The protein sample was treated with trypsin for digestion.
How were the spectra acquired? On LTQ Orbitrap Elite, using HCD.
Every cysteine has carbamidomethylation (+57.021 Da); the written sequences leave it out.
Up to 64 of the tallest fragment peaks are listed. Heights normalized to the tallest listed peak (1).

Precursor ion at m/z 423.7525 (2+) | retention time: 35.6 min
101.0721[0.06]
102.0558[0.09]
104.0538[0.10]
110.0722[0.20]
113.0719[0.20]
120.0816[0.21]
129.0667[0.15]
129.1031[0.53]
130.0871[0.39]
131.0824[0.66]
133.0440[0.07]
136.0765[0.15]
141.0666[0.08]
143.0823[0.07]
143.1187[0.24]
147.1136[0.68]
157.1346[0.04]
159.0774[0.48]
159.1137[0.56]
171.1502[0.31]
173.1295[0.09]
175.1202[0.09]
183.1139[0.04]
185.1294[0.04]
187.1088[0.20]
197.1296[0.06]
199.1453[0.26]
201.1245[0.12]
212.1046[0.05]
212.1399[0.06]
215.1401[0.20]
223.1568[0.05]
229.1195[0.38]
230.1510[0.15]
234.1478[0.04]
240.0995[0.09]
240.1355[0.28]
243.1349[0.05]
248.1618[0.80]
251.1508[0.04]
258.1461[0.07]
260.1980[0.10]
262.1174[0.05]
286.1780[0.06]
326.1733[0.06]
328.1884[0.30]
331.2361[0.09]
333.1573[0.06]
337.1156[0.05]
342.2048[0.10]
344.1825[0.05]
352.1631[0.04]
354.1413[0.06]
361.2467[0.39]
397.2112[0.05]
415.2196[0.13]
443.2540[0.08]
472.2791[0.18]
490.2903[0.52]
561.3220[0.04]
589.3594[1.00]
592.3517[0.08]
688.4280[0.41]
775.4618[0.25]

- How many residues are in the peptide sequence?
  The peptide has 8 residues.

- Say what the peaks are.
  {"y1 +K": 147.1136, "y2 +T": 248.1618, "y3 +I": 361.2467, "y4 +E": 490.2903, "y5 +V": 589.3594, "y6 +V": 688.4280, "y7 +S": 775.4618, "b2 +AS": 159.0774, "b3 +V": 258.1461, "y1-H2O": 129.1031, "y1-NH3": 130.0871, "y4-H2O": 472.2791, "y5-H2O²⁺": 286.1780, "b2-H2O": 141.0666, "b3-H2O": 240.1355, "a2": 131.0824, "a3": 230.1510, "SV-CO internal": 159.1137, "VV-CO internal": 171.1502, "SV internal": 187.1088, "IT-H2O internal": 197.1296, "VV internal": 199.1453, "VE-CO internal": 201.1245, "IT internal": 215.1401, "VE internal": 229.1195, "EI internal": 243.1349, "EIT-H2O internal": 326.1733, "VVE internal": 328.1884, "VEI internal": 342.2048, "EIT internal": 344.1825, "SVVE internal": 415.2196, "VEIT internal": 443.2540, "imm(E)": 102.0558}

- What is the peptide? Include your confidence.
  1) ASVVEITK: 99%

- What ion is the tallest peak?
  m/z 589.3594 is identified as y5, representing the last 5 residues (VEITK), charge 1+.

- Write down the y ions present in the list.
  y1, y2, y3, y4, y5, y6 and y7.

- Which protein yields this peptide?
  Large ribosomal subunit protein bL21m (CAALFM_C703000CA, A0A1D8PRA1), residues 117 to 124.